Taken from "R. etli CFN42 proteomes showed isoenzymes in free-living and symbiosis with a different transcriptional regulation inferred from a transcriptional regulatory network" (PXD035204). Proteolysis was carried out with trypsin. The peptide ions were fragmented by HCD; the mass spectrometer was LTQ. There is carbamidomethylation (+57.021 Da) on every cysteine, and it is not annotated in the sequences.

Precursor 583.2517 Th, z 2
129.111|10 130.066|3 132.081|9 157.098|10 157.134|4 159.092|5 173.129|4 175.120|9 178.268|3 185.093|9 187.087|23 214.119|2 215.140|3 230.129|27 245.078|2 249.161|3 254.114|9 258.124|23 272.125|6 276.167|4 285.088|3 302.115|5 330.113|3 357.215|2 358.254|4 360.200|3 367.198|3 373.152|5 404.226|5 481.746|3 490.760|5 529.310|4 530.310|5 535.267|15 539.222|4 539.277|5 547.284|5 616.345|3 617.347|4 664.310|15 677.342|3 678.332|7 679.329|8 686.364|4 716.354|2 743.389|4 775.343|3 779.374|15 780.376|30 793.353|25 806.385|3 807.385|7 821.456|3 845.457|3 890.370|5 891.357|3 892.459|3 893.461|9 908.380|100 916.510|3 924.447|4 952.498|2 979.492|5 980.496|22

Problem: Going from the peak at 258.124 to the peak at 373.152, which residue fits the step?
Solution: Peak-to-peak difference 115.028; matches aspartate (D), residue mass 115.027.

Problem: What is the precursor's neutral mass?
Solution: 1164.489 Da, where the mass equals 2 times (m/z − 1.00728).

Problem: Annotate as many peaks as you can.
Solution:
m/z 175.120: y1+ +R
m/z 276.167: y2+ +T
m/z 404.226: y3+ +Q
m/z 535.267: y4+ +M
m/z 664.310: y5+ +E
m/z 793.353: y6+ +E
m/z 908.380: y7+ +D
m/z 258.124: b2+ +AW
m/z 373.152: b3+ +D
m/z 775.343: y6-H2O+
m/z 890.370: y7-H2O+
m/z 891.357: y7-NH3+
m/z 539.222: y8-NH3++
m/z 230.129: a2+
m/z 245.078: int. DE
m/z 302.115: int. WD
m/z 159.092: Imm-W

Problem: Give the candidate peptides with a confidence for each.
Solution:
1. AWDEEMQTR - 99%
Another precursor seems to contribute: SPSITMTEAAR/2 at m/z 582.29, with b2+ 185.093, b3+ 272.125, y5+ 547.284, y7+ 779.374, y8+ 892.459, y9+ 979.492